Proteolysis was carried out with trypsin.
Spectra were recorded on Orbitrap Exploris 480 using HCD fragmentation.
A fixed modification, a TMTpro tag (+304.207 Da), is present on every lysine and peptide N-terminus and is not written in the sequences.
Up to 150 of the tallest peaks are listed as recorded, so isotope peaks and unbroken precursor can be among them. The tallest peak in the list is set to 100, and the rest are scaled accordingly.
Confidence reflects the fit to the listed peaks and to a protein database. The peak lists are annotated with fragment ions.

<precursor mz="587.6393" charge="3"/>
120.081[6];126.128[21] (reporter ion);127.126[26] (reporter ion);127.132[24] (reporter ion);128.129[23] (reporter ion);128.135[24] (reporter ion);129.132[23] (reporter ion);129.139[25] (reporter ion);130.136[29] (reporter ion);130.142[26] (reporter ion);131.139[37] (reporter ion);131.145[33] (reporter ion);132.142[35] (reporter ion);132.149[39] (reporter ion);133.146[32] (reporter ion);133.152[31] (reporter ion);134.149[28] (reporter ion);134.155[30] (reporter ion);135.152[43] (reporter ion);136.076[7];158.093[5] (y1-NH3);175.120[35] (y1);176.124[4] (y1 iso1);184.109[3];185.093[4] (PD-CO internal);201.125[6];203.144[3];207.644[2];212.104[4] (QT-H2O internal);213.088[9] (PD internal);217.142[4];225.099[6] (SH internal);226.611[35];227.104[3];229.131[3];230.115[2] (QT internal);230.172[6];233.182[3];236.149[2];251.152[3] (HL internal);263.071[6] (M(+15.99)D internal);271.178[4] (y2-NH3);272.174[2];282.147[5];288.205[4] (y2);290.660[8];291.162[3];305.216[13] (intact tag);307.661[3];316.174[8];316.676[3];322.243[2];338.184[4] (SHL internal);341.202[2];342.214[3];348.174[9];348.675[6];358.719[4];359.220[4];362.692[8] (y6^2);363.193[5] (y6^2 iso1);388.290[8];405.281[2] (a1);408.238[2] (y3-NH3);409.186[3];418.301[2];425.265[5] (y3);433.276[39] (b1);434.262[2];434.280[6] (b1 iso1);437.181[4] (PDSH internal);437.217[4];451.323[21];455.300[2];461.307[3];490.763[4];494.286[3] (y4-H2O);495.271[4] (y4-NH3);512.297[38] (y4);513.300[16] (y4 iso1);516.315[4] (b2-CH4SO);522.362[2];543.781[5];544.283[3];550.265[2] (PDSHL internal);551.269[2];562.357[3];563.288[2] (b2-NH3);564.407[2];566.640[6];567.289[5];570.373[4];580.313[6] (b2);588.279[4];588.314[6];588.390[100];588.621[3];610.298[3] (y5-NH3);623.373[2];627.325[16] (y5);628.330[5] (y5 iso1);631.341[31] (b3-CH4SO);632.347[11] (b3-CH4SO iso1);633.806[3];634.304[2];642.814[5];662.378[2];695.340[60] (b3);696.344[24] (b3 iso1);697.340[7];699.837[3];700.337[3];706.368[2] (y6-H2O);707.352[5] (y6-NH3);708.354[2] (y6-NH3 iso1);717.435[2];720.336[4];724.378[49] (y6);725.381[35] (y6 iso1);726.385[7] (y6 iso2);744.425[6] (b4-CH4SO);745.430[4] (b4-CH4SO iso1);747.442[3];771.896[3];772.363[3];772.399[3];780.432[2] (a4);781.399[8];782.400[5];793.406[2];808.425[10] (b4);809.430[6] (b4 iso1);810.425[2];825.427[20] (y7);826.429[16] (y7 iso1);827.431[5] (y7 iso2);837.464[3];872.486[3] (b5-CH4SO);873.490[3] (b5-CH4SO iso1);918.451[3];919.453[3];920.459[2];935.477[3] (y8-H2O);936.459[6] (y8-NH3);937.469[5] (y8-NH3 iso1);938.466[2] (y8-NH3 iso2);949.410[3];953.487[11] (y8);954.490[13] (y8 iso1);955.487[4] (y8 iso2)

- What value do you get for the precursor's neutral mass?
  Applying (m/z − 1.00728) × 3 yields 1759.896 Da.

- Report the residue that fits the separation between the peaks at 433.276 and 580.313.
  The spacing comes out at 147.037. That corresponds to methionine (M) with oxidation, residue mass 147.035.

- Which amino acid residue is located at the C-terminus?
  Arginine [R].

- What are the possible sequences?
  1) QM(+15.99)DLQTPDSHLR - confident

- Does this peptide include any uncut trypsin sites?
  No missed cleavages.

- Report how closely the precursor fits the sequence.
  The m/z calculates to 587.6355, so the error is +6.4 ppm.

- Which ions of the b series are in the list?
  b1, b2, b3 and b4.

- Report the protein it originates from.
  Pleckstrin homology domain-containing family O member 1 (Plekho1, Q9JIY0), residues 384 to 395.